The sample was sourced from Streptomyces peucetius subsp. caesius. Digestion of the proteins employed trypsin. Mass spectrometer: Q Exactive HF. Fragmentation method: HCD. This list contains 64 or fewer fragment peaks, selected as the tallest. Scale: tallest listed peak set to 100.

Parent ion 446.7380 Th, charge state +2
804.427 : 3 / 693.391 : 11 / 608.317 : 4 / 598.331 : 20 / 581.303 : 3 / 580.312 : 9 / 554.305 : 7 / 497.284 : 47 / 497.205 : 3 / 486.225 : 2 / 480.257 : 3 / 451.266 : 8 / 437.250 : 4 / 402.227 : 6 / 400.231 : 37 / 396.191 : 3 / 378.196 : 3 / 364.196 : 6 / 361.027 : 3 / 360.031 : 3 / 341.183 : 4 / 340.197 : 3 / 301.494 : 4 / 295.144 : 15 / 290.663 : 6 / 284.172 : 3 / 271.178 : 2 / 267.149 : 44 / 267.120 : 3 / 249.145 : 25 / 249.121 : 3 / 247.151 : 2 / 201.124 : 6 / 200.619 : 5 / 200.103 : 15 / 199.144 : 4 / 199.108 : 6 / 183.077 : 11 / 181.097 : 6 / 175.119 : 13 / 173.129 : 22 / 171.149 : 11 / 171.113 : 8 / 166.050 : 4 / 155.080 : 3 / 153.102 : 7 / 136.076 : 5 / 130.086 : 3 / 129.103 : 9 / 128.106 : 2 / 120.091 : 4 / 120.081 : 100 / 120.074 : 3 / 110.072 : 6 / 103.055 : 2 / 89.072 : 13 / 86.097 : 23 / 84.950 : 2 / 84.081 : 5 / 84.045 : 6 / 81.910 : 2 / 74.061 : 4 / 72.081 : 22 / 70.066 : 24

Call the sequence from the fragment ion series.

Precursor (2+) at m/z 446.7380: neutral mass 891.461 Da.

The y ions, taken from the C-terminus, build up from water plus a proton (19.018):
y1 175.119: +156.101 = R
y? 400.231: +225.112 = possibly P + Q (order not shown)
y? 497.284: +97.053 = P
y? 598.331: +101.047 = T
From: last y ion; to: whole peptide (MH+); difference: 294.14 = a mass that would fit F + F

b series, reading in from the N-terminus, initial value a proton (1.007):
b2 295.144: +294.137 = a mass that would fit F + F
b3 396.191: +101.047 = T

The steps fix <294.137>TP<225.112>R, where a mass stands for residues that they leave open.

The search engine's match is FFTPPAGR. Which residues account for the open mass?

FF weighs 294.137, for the gap of 294.137.
PAG weighs 225.111, for the gap of 225.112.
Total: 891.460 Da calculated, 891.461 Da from the precursor.

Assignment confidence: 0.98
Peak annotations:
120.081 Imm-F
497.284 y5+
267.149 a2+
400.231 y4+
249.145 y5++
70.066 Imm-P
598.331 y6+
295.144 b2+
175.119 y1+
171.113 int. TP-CO
290.663 y6-H2O++
181.097 int. TP-H2O
364.196 y7-H2O++
199.108 int. TP
200.619 y4++
74.061 Imm-T
480.257 y5-NH3+
396.191 b3+
581.303 y6-NH3+